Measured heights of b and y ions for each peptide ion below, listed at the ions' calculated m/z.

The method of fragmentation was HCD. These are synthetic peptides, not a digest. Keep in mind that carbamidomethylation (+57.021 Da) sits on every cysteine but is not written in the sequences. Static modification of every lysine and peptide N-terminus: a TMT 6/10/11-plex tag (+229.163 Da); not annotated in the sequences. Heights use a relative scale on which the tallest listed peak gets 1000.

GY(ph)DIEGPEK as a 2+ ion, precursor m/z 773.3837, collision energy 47
mz: 287.192, rel: 290, assignment: b1
mz: 376.276, rel: 420, assignment: y1
mz: 530.221, rel: 130, assignment: b2
mz: 602.371, rel: 150, assignment: y3
mz: 645.248, rel: 1000, assignment: b3
mz: 659.393, rel: 240, assignment: y4
mz: 758.332, rel: 100, assignment: b4
mz: 788.435, rel: 50, assignment: y5
mz: 887.375, rel: 90, assignment: b5
mz: 901.519, rel: 30, assignment: y6
mz: 944.396, rel: 40, assignment: b6
mz: 1170.492, rel: 10, assignment: b8

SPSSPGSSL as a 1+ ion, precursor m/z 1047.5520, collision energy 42
mz: 132.102, rel: 20, assignment: y1
mz: 219.134, rel: 110, assignment: y2
mz: 306.166, rel: 40, assignment: y3
mz: 317.202, rel: 1000, assignment: b1
mz: 363.187, rel: 20, assignment: y4
mz: 414.255, rel: 50, assignment: b2
mz: 460.240, rel: 350, assignment: y5
mz: 501.287, rel: 390, assignment: b3
mz: 547.272, rel: 40, assignment: y6
mz: 588.319, rel: 210, assignment: b4
mz: 731.357, rel: 10, assignment: y8
mz: 742.393, rel: 30, assignment: b6
mz: 829.425, rel: 20, assignment: b7

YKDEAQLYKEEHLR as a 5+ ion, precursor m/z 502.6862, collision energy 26
mz: 175.119, rel: 167, assignment: y1
mz: 288.203, rel: 83, assignment: y2
mz: 375.749, rel: 83, assignment: b2^2
mz: 425.262, rel: 167, assignment: y3
mz: 433.263, rel: 250, assignment: b3^2
mz: 497.784, rel: 750, assignment: b4^2
mz: 520.806, rel: 583, assignment: y6^2
mz: 533.303, rel: 833, assignment: b5^2
mz: 554.305, rel: 83, assignment: y4
mz: 597.332, rel: 1000, assignment: b6^2
mz: 602.338, rel: 833, assignment: y7^2
mz: 653.874, rel: 250, assignment: b7^2
mz: 658.880, rel: 500, assignment: y8^2
mz: 683.347, rel: 167, assignment: y5
mz: 722.909, rel: 83, assignment: y9^2

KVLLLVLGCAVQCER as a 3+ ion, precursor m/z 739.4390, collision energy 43
mz: 175.119, rel: 190, assignment: y1
mz: 294.218, rel: 160, assignment: b1^2
mz: 304.162, rel: 30, assignment: y2
mz: 343.752, rel: 350, assignment: b2^2
mz: 400.294, rel: 890, assignment: b3^2
mz: 456.836, rel: 1000, assignment: b4^2
mz: 464.192, rel: 40, assignment: y3
mz: 513.378, rel: 700, assignment: b5^2
mz: 562.912, rel: 190, assignment: b6^2
mz: 587.428, rel: 80, assignment: b1
mz: 592.251, rel: 60, assignment: y4
mz: 619.454, rel: 30, assignment: b7^2
mz: 647.965, rel: 30, assignment: b8^2
mz: 686.497, rel: 60, assignment: b2
mz: 691.319, rel: 50, assignment: y5
mz: 727.980, rel: 10, assignment: b9^2
mz: 762.356, rel: 70, assignment: y6
mz: 799.581, rel: 100, assignment: b3
mz: 912.665, rel: 90, assignment: b4
mz: 922.387, rel: 50, assignment: y7
mz: 979.408, rel: 220, assignment: y8
mz: 1025.749, rel: 60, assignment: b5
mz: 1092.492, rel: 140, assignment: y9
mz: 1124.817, rel: 10, assignment: b6
mz: 1191.561, rel: 60, assignment: y10
mz: 1304.645, rel: 40, assignment: y11
mz: 1417.729, rel: 20, assignment: y12

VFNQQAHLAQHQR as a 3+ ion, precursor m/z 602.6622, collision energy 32
mz: 175.119, rel: 450, assignment: y1
mz: 303.178, rel: 110, assignment: y2
mz: 329.239, rel: 180, assignment: b1
mz: 376.712, rel: 60, assignment: y6^2
mz: 440.236, rel: 160, assignment: y3
mz: 445.241, rel: 380, assignment: y7^2
mz: 476.307, rel: 150, assignment: b2
mz: 480.760, rel: 150, assignment: y8^2
mz: 527.785, rel: 690, assignment: b7^2
mz: 568.295, rel: 240, assignment: y4
mz: 584.327, rel: 190, assignment: b8^2
mz: 590.350, rel: 280, assignment: b3
mz: 619.846, rel: 160, assignment: b9^2
mz: 639.332, rel: 1000, assignment: y5
mz: 683.875, rel: 140, assignment: b10^2
mz: 718.409, rel: 320, assignment: b4
mz: 739.374, rel: 70, assignment: y12^2
mz: 752.416, rel: 820, assignment: y6
mz: 816.434, rel: 120, assignment: b12^2
mz: 846.467, rel: 310, assignment: b5
mz: 889.475, rel: 520, assignment: y7
mz: 917.504, rel: 640, assignment: b6
mz: 960.512, rel: 290, assignment: y8
mz: 1054.563, rel: 40, assignment: b7
mz: 1088.571, rel: 50, assignment: y9

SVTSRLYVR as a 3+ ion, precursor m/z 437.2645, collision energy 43
mz: 175.119, rel: 1000, assignment: y1
mz: 274.187, rel: 190, assignment: y2
mz: 317.202, rel: 500, assignment: b1
mz: 353.722, rel: 20, assignment: y5^2
mz: 380.729, rel: 590, assignment: b5^2
mz: 397.238, rel: 50, assignment: y6^2
mz: 416.271, rel: 520, assignment: b2
mz: 447.761, rel: 60, assignment: y7^2
mz: 497.296, rel: 60, assignment: y8^2
mz: 517.318, rel: 230, assignment: b3
mz: 518.803, rel: 160, assignment: b7^2
mz: 550.335, rel: 380, assignment: y4
mz: 568.337, rel: 70, assignment: b8^2
mz: 604.350, rel: 90, assignment: b4

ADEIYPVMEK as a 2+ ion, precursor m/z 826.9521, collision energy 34
mz: 301.207, rel: 180, assignment: b1
mz: 376.276, rel: 430, assignment: y1
mz: 416.234, rel: 650, assignment: b2
mz: 416.744, rel: 20, assignment: y5^2
mz: 498.275, rel: 20, assignment: y6^2
mz: 505.318, rel: 220, assignment: y2
mz: 545.277, rel: 790, assignment: b3
mz: 636.359, rel: 330, assignment: y3
mz: 658.361, rel: 680, assignment: b4
mz: 735.427, rel: 60, assignment: y4
mz: 821.424, rel: 700, assignment: b5
mz: 832.480, rel: 1000, assignment: y5
mz: 918.477, rel: 60, assignment: b6
mz: 995.543, rel: 330, assignment: y6
mz: 1017.545, rel: 110, assignment: b7
mz: 1108.627, rel: 70, assignment: y7
mz: 1148.586, rel: 40, assignment: b8
mz: 1237.670, rel: 100, assignment: y8
mz: 1277.629, rel: 50, assignment: b9
mz: 1352.697, rel: 40, assignment: y9